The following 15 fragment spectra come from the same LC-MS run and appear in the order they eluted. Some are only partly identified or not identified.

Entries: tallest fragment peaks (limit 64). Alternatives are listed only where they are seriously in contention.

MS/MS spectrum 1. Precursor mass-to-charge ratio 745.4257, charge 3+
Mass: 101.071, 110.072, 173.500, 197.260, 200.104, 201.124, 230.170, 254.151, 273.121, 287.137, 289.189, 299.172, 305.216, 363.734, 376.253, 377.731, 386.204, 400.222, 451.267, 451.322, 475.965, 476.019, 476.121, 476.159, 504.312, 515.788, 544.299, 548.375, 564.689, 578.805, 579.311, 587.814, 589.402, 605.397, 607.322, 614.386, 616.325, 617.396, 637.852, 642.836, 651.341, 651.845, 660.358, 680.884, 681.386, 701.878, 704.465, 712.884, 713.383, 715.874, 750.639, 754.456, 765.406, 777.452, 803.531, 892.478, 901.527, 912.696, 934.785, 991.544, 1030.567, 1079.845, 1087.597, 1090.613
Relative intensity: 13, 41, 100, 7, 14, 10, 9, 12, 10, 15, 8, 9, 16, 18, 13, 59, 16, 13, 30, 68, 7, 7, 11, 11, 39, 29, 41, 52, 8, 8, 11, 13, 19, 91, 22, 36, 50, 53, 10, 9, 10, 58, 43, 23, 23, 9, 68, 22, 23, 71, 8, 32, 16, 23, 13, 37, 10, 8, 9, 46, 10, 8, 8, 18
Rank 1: [TMTpro]-AQIHFEGSGAQVVGPK[TMTpro] at M+1
Est. probability: 99%
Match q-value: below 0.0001
Fragment ions:
- 101.071: immonium Q
- 110.072: immonium H
- 200.104: int(AQ)
- 254.151: int(VGP)
- 273.121: int(GSGA)
- 299.172: int(AQV)
- 305.216: whole tag
- 376.253: b1
- 377.731: b4²⁺
- 451.267: b5²⁺
- 451.322: y1
- 504.312: b2
- 515.788: b6²⁺
- 544.299: b7²⁺
- 548.375: y2
- 578.805: b8-H2O²⁺
- 579.311: b8-H2O²⁺ M+1
- 587.814: b8²⁺
- 589.402: a3
- 605.397: y3
- 607.322: b9-H2O²⁺
- 616.325: b9²⁺
- 617.396: b3
- 642.836: b10-H2O²⁺
- 651.845: b10²⁺
- 704.465: y4
- 715.874: b11²⁺
- 754.456: b4
- 765.406: b12²⁺
- 803.531: y5
- 901.527: b5
- 1030.567: b6
- 1087.597: b7

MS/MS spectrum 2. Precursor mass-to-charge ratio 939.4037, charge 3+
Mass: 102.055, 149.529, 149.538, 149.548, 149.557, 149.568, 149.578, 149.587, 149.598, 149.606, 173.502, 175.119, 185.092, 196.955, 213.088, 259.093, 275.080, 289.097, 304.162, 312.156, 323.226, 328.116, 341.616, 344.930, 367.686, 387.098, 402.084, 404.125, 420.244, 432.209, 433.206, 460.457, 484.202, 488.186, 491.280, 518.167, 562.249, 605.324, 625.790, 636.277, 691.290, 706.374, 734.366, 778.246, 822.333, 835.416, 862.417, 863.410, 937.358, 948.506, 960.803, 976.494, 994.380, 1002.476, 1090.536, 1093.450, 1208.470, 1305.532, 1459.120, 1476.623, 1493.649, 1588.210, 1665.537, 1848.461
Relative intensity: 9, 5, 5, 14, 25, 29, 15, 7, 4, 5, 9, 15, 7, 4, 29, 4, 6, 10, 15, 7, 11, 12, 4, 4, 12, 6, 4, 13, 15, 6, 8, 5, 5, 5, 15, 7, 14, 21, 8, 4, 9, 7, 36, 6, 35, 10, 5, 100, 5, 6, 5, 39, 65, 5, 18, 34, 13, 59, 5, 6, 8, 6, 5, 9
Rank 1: [TMTpro]-DANEELNC[Carbamidomethyl]QDP[Oxidation]DVGDMEEEER at M+2
Est. probability: 90%
From protein: Leucine-rich repeat flightless-interacting protein 1 (Lrrfip1, Q3UZ39)
Fragment ions:
- 102.055: immonium E
- 175.119: y1
- 259.093: int(EE)
- 275.080: int(NC[Carbamidomethyl])
- 289.097: int(C[Carbamidomethyl]Q)
- 304.162: y2
- 404.125: int(C[Carbamidomethyl]QD)
- 420.244: b1
- 433.206: y3
- 491.280: b2
- 518.167: int(NC[Carbamidomethyl]QD)
- 562.249: y4
- 605.324: b3
- 691.290: y5
- 706.374: a4
- 734.366: b4
- 822.333: y6
- 835.416: a5
- 863.410: b5
- 937.358: y7
- 976.494: b6
- 994.380: y8
- 1090.536: b7
- 1093.450: y9
- 1208.470: y10
- 1476.623: b10-NH3
- 1493.649: b10

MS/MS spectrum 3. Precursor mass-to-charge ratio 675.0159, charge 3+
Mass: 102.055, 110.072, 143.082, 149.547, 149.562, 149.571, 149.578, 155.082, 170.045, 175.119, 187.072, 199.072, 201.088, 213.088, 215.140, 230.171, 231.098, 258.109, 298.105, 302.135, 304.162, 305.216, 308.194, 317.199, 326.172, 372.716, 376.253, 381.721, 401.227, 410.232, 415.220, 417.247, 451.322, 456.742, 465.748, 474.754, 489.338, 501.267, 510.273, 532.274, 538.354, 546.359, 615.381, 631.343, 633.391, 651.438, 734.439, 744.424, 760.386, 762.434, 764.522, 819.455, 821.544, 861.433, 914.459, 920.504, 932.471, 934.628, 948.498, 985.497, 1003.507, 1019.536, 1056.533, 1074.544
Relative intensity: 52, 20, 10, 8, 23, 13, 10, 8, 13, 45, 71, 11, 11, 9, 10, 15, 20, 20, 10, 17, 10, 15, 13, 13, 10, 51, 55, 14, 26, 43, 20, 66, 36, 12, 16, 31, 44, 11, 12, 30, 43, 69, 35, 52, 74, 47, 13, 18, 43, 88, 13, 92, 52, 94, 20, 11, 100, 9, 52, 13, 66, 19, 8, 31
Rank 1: [TMTpro]-ALGSEGEAAATEVDLER at M+1
Est. probability: 99%
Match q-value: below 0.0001 | From protein: STE20-like serine/threonine-protein kinase (Slk, O54988)
Fragment ions:
- 102.055: immonium E
- 143.082: int(AA)
- 175.119: y1
- 187.072: int(EG)
- 201.088: int(EA)
- 213.088: int(TE-H2O)
- 231.098: int(TE)
- 258.109: int(GEA)
- 302.135: int(ATE)
- 304.162: y2
- 305.216: whole tag
- 376.253: b1
- 417.247: y3
- 489.338: b2
- 532.274: y4
- 546.359: b3
- 615.381: b4-H2O
- 631.343: y5
- 633.391: b4
- 734.439: a5
- 744.424: b5-H2O
- 760.386: y6
- 762.434: b5
- 819.455: b6
- 861.433: y7
- 914.459: y8-H2O
- 920.504: a7
- 932.471: y8
- 948.498: b7
- 985.497: y9-H2O
- 1003.507: y9
- 1019.536: b8
- 1056.533: y10-H2O
- 1074.544: y10

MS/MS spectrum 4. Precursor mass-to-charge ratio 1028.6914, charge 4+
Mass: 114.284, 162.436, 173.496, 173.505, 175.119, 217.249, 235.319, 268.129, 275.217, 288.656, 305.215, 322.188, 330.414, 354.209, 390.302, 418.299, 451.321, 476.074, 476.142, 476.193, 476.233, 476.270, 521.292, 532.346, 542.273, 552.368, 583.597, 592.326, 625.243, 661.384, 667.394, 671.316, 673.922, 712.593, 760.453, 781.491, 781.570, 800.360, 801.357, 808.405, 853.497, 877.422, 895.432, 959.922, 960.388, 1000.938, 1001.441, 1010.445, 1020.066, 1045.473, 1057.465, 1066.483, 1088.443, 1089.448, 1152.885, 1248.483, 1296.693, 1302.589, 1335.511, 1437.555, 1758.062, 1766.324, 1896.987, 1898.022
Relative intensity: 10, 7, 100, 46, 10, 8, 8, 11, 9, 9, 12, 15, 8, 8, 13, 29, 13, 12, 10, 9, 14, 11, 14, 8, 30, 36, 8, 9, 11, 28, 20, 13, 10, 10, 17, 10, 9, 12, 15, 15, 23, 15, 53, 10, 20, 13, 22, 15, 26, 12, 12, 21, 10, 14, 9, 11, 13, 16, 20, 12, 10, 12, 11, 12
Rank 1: [TMTpro]-SEASESPC[Carbamidomethyl]LEC[Carbamidomethyl]PEHTLPSTEGATSC[Carbamidomethyl]QC[Carbamidomethyl]EEGYFR at M+2
Est. probability: 90%
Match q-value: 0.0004 | From protein: Ephrin type-A receptor 2 (Epha2, Q03145)
Fragment ions:
- 175.119: y1
- 305.215: whole tag
- 322.188: y2
- 476.142: int(C[Carbamidomethyl]EEG)
- 521.292: b2
- 542.273: y4
- 592.326: b3
- 671.316: y5
- 800.360: y6
- 801.357: y6 M+1
- 808.405: b5
- 877.422: b6-H2O
- 895.432: b6
- 960.388: y7
- 1000.938: b15-H2O²⁺
- 1001.441: b15-H2O²⁺ M+1
- 1066.483: b16²⁺
- 1088.443: y8
- 1089.448: y8 M+1
- 1248.483: y9
- 1335.511: y10

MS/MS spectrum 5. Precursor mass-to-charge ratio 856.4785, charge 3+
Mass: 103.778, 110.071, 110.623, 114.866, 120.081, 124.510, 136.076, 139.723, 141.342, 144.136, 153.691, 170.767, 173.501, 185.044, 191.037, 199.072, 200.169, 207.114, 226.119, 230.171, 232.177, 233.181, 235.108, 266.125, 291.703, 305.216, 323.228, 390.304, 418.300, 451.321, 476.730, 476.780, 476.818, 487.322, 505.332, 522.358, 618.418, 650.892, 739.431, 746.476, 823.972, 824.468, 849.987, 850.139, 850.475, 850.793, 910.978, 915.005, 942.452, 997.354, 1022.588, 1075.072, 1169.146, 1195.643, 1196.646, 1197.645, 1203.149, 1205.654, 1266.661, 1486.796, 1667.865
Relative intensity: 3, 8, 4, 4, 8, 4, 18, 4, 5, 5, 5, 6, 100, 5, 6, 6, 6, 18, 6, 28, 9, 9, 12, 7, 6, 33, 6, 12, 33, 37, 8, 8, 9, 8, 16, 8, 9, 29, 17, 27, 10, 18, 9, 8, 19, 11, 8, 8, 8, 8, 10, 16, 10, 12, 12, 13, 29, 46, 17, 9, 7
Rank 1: [TMTpro]-LSLQFEEDK[TMTpro]ENSSK[TMTpro] at M+1
Est. probability: 99%
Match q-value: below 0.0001 | From protein: Kinesin-like protein KIF15 (Kif15, Q6P9L6)
Fragment ions:
- 120.081: immonium F
- 305.216: whole tag
- 390.304: a1
- 418.300: b1
- 451.321: y1
- 487.322: b2-H2O
- 505.332: b2
- 618.418: b3
- 650.892: y6²⁺
- 739.431: y4
- 746.476: b4
- 849.987: b9²⁺
- 850.139: p-H2O³⁺
- 850.475: p-NH3³⁺
- 910.978: y10²⁺
- 1022.588: b6
- 1075.072: y13²⁺
- 1266.661: b8

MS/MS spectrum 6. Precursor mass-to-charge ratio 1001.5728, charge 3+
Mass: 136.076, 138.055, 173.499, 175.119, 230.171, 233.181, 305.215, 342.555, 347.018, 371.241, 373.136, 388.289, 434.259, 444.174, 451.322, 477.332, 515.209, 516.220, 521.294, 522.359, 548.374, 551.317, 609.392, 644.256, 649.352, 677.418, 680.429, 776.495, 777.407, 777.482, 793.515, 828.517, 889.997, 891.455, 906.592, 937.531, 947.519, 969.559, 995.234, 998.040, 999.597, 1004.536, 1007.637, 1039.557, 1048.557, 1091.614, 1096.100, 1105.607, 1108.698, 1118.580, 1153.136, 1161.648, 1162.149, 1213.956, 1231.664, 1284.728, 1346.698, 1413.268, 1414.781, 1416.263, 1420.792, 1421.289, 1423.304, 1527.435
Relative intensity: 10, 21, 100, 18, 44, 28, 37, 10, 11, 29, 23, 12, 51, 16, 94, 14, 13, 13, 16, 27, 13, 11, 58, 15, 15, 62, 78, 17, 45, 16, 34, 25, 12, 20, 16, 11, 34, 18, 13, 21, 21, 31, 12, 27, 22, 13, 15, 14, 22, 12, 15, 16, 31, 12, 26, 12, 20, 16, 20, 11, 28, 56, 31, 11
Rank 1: [TMTpro]-ESQQNLNIDK[TMTpro]DTTLLASAK[TMTpro] at M+1
Est. probability: 99%
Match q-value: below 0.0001 | From protein: Hyaluronan mediated motility receptor (Hmmr, Q00547)
Fragment ions:
- 305.215: whole tag
- 434.259: b1
- 451.322: y1
- 521.294: b2
- 522.359: y2
- 609.392: y3
- 649.352: b3
- 680.429: y4
- 776.495: y5-NH3
- 777.407: b4
- 793.515: y5
- 828.517: y10²⁺
- 889.997: b10²⁺
- 891.455: b5
- 906.592: y6
- 947.519: b11²⁺
- 995.234: p-H2O³⁺
- 998.040: b12²⁺
- 999.597: y13²⁺
- 1004.536: b6
- 1007.637: y7
- 1039.557: b13-H2O²⁺
- 1048.557: b13²⁺
- 1096.100: b14-H2O²⁺
- 1108.698: y8
- 1118.580: b7
- 1153.136: b15-NH3²⁺
- 1161.648: b15²⁺
- 1162.149: b15²⁺ M+1
- 1231.664: b8
- 1284.728: y18²⁺
- 1346.698: b9

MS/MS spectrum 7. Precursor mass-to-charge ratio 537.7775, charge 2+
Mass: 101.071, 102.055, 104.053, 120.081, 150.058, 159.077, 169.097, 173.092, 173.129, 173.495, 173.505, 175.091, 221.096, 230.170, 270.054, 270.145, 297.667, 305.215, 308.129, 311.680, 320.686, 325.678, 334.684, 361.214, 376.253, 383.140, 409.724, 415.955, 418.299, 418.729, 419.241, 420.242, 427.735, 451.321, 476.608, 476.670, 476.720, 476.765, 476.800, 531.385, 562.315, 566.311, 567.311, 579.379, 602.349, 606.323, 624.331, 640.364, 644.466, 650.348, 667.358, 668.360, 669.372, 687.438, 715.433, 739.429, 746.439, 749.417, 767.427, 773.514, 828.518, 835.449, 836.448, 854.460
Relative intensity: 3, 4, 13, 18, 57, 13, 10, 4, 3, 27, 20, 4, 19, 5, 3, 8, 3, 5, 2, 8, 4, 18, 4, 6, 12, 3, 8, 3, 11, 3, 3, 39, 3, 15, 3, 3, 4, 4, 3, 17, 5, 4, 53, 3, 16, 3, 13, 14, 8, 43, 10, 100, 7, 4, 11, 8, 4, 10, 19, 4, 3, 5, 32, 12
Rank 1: [TMTpro]-DFTVSAM
Est. probability: 99%
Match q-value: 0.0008 | From protein: Eukaryotic initiation factor 4A-I (Eif4a1, P60843)
Fragment ions:
- 104.053: immonium M
- 120.081: immonium F
- 150.058: y1
- 159.077: int(SA)
- 221.096: y2
- 305.215: whole tag
- 308.129: y3
- 420.242: b1
- 567.311: b2
- 640.364: a3
- 650.348: b3-H2O
- 668.360: b3
- 739.429: a4
- 749.417: b4-H2O
- 767.427: b4
- 836.448: b5-H2O
- 854.460: b5

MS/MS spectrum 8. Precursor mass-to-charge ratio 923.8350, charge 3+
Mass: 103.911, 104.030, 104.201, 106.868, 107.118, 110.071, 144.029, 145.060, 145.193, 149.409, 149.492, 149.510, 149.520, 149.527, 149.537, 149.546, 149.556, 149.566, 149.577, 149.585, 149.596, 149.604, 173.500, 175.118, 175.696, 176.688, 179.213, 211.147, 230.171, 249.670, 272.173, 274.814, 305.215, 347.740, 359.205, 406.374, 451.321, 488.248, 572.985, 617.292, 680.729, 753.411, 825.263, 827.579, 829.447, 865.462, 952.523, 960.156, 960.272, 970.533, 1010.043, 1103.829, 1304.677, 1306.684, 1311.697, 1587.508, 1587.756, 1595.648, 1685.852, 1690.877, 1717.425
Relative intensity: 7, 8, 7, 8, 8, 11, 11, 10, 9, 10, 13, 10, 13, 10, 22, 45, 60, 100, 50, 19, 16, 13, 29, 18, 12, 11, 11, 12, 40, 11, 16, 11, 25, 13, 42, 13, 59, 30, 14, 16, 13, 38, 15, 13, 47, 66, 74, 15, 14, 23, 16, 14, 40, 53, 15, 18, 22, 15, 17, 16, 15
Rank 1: [TMTpro]-SSGLTN[Deamidated]GILDEK[TMTpro]DIVEESPR at M+1
Est. probability: 90%
From protein: Guanine nucleotide-binding protein-like 3 (Gnl3, Q8CI11)
Fragment ions:
- 175.118: y1
- 272.173: y2
- 305.215: whole tag
- 359.205: y3
- 488.248: y4
- 617.292: y5
- 753.411: y10²⁺
- 829.447: y7
- 865.462: b6
- 952.523: y14²⁺
- 970.533: b13²⁺
- 1010.043: y15²⁺

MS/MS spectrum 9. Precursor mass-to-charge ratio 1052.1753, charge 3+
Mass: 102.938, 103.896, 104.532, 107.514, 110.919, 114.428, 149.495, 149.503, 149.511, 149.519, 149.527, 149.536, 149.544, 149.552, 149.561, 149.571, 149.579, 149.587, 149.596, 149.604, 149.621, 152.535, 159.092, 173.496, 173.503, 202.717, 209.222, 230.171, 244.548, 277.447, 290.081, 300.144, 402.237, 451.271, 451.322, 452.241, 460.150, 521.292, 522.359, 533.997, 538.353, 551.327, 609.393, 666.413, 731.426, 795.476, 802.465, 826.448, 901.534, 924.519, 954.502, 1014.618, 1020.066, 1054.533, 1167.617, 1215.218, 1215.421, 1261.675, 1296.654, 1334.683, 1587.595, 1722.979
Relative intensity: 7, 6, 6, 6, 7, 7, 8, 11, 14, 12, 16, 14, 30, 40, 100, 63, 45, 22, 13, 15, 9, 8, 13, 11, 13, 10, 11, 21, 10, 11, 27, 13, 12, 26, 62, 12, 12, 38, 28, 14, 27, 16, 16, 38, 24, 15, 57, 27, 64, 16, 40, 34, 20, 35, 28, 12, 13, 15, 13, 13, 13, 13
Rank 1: [TMTpro]-SEPLAVLSC[Carbamidomethyl]EEASC[Carbamidomethyl]SSWGAC[Carbamidomethyl]GASK[TMTpro] at M+3
Est. probability: 99%
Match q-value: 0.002 | From protein: Ubiquitin-like modifier-activating enzyme 6 (Uba6, Q8C7R4)
Fragment ions:
- 159.092: immonium W
- 451.322: y1
- 521.292: b2
- 538.353: y2
- 609.393: y3
- 666.413: y4
- 731.426: b4
- 802.465: b5
- 826.448: y5
- 901.534: b6
- 954.502: y7
- 1014.618: b7
- 1261.675: b9

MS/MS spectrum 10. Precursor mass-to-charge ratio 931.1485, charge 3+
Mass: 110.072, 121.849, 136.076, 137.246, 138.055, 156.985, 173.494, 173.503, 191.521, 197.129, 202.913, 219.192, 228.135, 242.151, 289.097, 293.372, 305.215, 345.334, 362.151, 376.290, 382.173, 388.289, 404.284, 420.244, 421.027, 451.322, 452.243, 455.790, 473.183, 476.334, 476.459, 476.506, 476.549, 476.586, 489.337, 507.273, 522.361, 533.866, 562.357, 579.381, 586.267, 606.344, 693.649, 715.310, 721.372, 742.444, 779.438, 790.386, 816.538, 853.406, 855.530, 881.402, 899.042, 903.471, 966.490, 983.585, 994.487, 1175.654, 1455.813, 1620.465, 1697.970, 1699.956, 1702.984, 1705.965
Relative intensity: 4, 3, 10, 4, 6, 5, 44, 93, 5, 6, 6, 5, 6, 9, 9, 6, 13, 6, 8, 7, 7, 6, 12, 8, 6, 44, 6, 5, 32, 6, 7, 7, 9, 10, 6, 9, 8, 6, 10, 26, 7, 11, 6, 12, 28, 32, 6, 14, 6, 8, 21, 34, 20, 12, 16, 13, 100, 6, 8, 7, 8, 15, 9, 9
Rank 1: [TMTpro]-DSVDC[Carbamidomethyl]LPSC[Carbamidomethyl]QLEVQLYQK[TMTpro] at M+1
Est. probability: 99%
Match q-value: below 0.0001 | From protein: Kinetochore protein Nuf2 (Nuf2, Q99P69)
Fragment ions:
- 136.076: immonium Y
- 305.215: whole tag
- 420.244: b1
- 451.322: y1
- 473.183: int(PSC[Carbamidomethyl]Q)
- 507.273: b2
- 562.357: y2-NH3
- 579.381: y2
- 586.267: int(PSC[Carbamidomethyl]QL)
- 606.344: b3
- 715.310: int(PSC[Carbamidomethyl]QLE)
- 721.372: b4
- 742.444: y3
- 853.406: a5
- 855.530: y4
- 881.402: b5
- 966.490: a6
- 983.585: y5
- 994.487: b6

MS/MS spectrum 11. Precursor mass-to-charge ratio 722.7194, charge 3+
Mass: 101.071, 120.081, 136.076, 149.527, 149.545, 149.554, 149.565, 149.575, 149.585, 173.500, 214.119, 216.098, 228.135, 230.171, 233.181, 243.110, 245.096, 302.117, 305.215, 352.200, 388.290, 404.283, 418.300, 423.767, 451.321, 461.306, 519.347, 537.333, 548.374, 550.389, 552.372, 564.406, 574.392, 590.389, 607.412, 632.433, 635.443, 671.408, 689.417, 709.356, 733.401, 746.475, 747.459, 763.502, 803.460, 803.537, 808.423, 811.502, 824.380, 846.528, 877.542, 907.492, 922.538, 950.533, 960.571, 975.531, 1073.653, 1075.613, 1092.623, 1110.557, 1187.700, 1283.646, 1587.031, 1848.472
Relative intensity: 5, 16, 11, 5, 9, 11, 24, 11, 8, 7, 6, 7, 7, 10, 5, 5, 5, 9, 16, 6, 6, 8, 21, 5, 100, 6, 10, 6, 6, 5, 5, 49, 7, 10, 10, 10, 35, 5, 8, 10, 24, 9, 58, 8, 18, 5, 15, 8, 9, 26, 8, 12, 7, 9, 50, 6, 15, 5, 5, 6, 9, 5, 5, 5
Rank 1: [TMTpro]-VGINDFC[Carbamidomethyl]PM[Oxidation]GFGVK[TMTpro] at M+1
Est. probability: 95%
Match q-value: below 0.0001 | From protein: Biglycan (Bgn, P28653)
Fragment ions:
- 120.081: immonium F
- 302.117: int(PM[Oxidation]G)
- 305.215: whole tag
- 404.283: b1
- 451.321: y1
- 461.306: b2
- 550.389: y2
- 574.392: b3
- 590.389: y3-NH3
- 607.412: y3
- 671.408: b4-NH3
- 803.460: b5
- 811.502: y5
- 922.538: a6
- 950.533: b6
- 1110.557: b7

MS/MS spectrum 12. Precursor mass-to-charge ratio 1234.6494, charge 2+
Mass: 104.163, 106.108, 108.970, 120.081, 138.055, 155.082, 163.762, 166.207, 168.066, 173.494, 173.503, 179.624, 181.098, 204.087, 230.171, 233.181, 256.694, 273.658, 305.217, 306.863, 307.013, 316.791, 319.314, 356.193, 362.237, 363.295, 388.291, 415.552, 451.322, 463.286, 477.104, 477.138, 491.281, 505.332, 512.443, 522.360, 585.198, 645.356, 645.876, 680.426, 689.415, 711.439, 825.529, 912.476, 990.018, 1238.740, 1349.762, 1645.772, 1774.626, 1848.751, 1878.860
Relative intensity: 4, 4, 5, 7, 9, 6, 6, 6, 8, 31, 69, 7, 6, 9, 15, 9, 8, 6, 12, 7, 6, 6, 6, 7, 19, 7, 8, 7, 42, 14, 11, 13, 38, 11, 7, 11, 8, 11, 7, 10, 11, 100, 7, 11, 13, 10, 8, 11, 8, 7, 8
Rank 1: [TMTpro]-GEPGPPDC[Carbamidomethyl]DGPLFLPYK[TMTpro] at M+1
Est. probability: 75%
Not ruled out: other (confidence 25%)
Fragment ions:
- 120.081: immonium F
- 305.217: whole tag
- 362.237: b1
- 451.322: y1
- 463.286: a2
- 491.281: b2
- 585.198: int(PPDC[Carbamidomethyl]D)
- 645.356: b4
- 711.439: y3
- 1238.740: y8

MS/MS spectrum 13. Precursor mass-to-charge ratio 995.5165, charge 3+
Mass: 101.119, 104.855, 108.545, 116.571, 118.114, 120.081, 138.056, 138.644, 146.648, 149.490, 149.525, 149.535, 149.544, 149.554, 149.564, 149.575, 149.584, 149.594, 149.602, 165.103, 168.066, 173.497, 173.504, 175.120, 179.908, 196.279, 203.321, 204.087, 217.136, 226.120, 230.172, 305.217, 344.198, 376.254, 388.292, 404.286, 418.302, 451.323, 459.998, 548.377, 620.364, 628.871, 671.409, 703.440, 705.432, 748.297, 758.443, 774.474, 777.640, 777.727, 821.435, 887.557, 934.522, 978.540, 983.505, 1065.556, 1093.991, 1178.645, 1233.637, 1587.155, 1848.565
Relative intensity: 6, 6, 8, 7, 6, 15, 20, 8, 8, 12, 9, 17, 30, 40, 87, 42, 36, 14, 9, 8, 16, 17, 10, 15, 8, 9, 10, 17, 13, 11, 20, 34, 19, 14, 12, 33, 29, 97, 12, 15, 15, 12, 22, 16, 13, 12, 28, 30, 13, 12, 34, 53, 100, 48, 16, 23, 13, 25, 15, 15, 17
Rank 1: [TMTpro]-VSESNLPSDATGPFVLSGYSGYK[TMTpro] at M+1
Est. probability: 90%
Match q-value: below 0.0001 | From protein: WD repeat-containing protein 91 (Wdr91, Q7TMQ7)
Fragment ions:
- 120.081: immonium F
- 305.217: whole tag
- 344.198: int(PFV)
- 404.286: b1
- 451.323: y1
- 620.364: b3
- 671.409: y3
- 758.443: y4
- 821.435: b5
- 934.522: b6
- 1065.556: y7
- 1178.645: y8
- 1233.637: b9

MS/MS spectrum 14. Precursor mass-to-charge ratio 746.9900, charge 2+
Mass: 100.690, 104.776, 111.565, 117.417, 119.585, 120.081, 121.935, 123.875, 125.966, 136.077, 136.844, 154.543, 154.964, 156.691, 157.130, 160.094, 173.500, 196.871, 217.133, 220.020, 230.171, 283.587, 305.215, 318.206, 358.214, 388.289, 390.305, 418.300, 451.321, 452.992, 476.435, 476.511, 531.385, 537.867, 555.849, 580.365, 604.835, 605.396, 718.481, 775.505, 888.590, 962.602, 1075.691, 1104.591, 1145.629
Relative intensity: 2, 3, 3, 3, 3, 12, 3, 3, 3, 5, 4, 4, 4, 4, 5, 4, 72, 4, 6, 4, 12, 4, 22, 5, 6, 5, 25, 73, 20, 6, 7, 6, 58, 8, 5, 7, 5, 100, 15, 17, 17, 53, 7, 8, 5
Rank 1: [TMTpro]-IIPFLPGK[TMTpro]
Est. probability: 95%
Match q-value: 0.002
Fragment ions:
- 120.081: immonium F
- 305.215: whole tag
- 358.214: int(IPF)
- 390.305: a1
- 418.300: b1
- 451.321: y1
- 531.385: b2
- 605.396: y3
- 718.481: y4
- 775.505: b4
- 888.590: b5
- 962.602: y6
- 1075.691: y7

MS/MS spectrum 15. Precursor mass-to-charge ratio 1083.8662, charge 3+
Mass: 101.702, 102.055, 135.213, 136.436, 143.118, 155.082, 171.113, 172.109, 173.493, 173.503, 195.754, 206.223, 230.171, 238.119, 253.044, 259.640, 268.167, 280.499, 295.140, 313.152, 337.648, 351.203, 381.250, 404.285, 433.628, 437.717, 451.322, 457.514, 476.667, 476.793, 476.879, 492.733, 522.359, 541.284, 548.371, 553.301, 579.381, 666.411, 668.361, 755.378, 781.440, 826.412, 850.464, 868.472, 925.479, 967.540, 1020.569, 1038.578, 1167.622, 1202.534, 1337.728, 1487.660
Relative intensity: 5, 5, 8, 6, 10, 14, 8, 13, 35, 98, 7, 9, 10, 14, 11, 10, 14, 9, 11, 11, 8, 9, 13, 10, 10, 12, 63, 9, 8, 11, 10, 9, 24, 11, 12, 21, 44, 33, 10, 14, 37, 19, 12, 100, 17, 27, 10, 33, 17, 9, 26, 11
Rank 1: VGEPGILC[Carbamidomethyl]VDC[Carbamidomethyl]SEAGPGTLGLEAVSDSGAK[TMTpro]
Est. probability: 90%
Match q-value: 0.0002 | From protein: Filamin-B (Flnb, Q80X90)
Fragment ions:
- 102.055: immonium E
- 143.118: int(GI-CO)
- 155.082: int(PG)
- 171.113: int(GI)
- 268.167: int(PGI)
- 313.152: int(GPGT)
- 381.250: int(PGIL)
- 451.322: y1
- 522.359: y2
- 541.284: int(PGILC[Carbamidomethyl])
- 553.301: b6
- 579.381: y3
- 666.411: y4
- 781.440: y5
- 826.412: b8
- 850.464: y6-H2O
- 868.472: y6
- 925.479: b9
- 967.540: y7
- 1020.569: y8-H2O
- 1038.578: y8
- 1167.622: y9
- 1337.728: y11
- 1487.660: b14

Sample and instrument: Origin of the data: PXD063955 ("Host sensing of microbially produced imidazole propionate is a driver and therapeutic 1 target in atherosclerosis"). The sample under study is from Mus musculus. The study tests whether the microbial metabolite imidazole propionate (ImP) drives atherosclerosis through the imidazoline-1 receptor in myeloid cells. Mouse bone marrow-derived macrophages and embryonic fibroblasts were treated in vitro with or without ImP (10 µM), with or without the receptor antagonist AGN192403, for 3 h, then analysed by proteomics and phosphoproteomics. The protease here was trypsin. Instrument used: Orbitrap Fusion. Fragmentation used: HCD.